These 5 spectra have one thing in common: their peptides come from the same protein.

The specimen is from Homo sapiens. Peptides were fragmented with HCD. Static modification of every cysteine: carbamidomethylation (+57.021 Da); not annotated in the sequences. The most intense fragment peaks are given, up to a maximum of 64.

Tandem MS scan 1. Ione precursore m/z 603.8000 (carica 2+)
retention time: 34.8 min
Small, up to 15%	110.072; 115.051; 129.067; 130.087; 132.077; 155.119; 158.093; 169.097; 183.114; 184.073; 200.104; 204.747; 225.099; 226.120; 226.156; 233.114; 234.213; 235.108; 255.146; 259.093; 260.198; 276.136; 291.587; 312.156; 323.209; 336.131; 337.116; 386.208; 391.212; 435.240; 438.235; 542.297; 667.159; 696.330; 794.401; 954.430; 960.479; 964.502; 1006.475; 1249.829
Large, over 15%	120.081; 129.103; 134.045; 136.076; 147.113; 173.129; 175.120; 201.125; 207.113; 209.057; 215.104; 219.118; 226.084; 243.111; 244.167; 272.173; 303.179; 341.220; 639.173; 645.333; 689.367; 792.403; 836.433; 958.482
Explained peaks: 120.081: Imm-F, 129.103: y1-H2O, 130.087: y1-NH3, 147.113: y1, 225.099: b2-H2O, 226.084: b2-NH3, 226.156: y2-H2O, 243.111: b2, 244.167: y2, 323.209: y3-H2O, 341.220: y3, 438.235: y4-NH3, 542.297: y5, 689.367: y6, 836.433: y7, 964.502: y8
What it could be:
#1 NQQFFSNPPK (prob. 99%)

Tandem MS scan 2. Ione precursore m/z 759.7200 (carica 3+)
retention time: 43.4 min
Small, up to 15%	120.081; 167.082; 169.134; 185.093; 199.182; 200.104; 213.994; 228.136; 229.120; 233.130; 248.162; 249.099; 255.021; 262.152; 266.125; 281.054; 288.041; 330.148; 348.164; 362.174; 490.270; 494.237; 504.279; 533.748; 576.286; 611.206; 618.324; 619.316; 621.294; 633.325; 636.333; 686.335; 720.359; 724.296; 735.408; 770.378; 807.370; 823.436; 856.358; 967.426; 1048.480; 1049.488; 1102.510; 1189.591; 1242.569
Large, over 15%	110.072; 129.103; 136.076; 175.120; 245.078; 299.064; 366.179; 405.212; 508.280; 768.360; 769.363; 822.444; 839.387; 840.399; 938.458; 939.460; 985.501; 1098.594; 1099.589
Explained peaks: 110.072: Imm-H, 129.103: y1-H2O, 136.076: Imm-Y, 228.136: internal VQ, 229.120: b2, 248.162: y2, 266.125: internal HQ, 348.164: b3-H2O, 362.174: internal PYT, 366.179: b3, 490.270: y4-H2O, 494.237: b4, 508.280: y4, 533.748: b9++, 618.324: y5-H2O, 619.316: y5-NH3, 636.333: y5, 724.296: b6, 735.408: y6, 822.444: y7, 967.426: b8, 985.501: y8, 1048.480: b9-H2O, 1098.594: y9, 1099.589: y9 isotope
What it could be:
#1 VEHQDDDKVLIYSVQPYTK (prob. 99%)

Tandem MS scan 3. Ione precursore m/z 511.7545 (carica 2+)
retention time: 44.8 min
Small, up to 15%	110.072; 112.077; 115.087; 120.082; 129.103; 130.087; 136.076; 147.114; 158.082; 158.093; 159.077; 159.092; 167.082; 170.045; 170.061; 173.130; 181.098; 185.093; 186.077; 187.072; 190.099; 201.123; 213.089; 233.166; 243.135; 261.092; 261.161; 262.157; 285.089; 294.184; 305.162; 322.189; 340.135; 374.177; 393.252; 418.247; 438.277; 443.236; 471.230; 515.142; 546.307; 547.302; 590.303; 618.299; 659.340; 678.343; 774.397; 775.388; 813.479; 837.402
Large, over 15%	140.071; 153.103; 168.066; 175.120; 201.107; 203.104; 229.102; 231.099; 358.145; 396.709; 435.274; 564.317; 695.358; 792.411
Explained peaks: 120.082: Imm-F, 158.093: y1-NH3, 175.120: y1, 201.107: internal PM-CO, 203.104: a2, 213.089: b2-H2O, 229.102: internal PM, 231.099: b2, 233.166: internal IF-CO, 243.135: internal EI, 261.092: internal ME, 261.161: internal IF, 305.162: y2-NH3, 322.189: y2, 340.135: internal EPM-H2O, 358.145: internal EPM, 374.177: internal MEI, 396.709: y6++, 418.247: y3-NH3, 435.274: y3, 471.230: internal PMEI, 546.307: y4-H2O, 564.317: y4, 618.299: internal PMEIF, 695.358: y5, 774.397: y6-H2O, 775.388: y6-NH3, 792.411: y6
What it could be:
#1 TEPMEIFR (prob. 99%)

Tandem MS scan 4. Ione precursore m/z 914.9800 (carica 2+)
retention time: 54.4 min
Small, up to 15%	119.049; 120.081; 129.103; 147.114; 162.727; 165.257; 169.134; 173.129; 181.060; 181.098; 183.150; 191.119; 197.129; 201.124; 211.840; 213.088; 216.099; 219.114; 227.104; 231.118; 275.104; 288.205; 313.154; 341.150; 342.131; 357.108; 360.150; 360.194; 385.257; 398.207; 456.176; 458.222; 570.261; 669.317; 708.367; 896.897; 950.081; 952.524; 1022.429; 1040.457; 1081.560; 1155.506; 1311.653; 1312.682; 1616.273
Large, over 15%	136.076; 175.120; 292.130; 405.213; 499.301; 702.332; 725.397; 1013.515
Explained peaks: 136.076: Imm-Y, 175.120: y1, 227.104: internal PE, 275.104: b2-NH3, 288.205: y2, 292.130: b2, 341.150: internal PEN, 385.257: y3, 405.213: b3, 499.301: y4, 708.367: y6-NH3, 725.397: y6, 952.524: y8, 1081.560: y9, 1311.653: y11
What it could be:
#1 YQLLTEENIPENPLR (prob. 99%)

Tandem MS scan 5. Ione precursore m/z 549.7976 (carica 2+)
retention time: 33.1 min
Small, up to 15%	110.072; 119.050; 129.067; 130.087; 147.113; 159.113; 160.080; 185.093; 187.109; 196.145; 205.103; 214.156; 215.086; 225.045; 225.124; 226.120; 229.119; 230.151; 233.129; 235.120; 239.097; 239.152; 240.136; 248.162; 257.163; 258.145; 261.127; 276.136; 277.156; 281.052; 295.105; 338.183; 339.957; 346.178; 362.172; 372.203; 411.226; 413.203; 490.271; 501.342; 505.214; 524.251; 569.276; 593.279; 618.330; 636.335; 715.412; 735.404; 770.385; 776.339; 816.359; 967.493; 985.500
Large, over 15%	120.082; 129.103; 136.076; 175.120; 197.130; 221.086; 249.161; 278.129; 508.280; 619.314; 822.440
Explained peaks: 129.103: y1-H2O, 130.087: y1-NH3, 136.076: Imm-Y, 147.113: y1, 159.113: internal SV-CO, 187.109: internal SV, 226.120: internal QP, 230.151: y2-H2O, 233.129: internal PY-CO, 248.162: y2, 249.161: a2, 261.127: internal PY, 277.156: b2, 346.178: b3-H2O, 362.172: internal PYT, 411.226: y3, 490.271: y4-H2O, 508.280: y4, 618.330: y5-H2O, 619.314: y5-NH3, 636.335: y5, 735.404: y6, 822.440: y7, 967.493: y8-H2O, 985.500: y8
What it could be:
#1 IYSVQPYTK (prob. 99%)

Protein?
Signal transducer and activator of transcription 2 (STAT2, P52630).

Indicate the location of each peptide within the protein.
NQQFFSNPPK (481-490), VEHQDDDKVLIYSVQPYTK (615-633), IYSVQPYTK (625-633), YQLLTEENIPENPLR (648-662), TEPMEIFR (800-807).

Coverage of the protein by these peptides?
Coverage by residue: 52 of 851 (6%).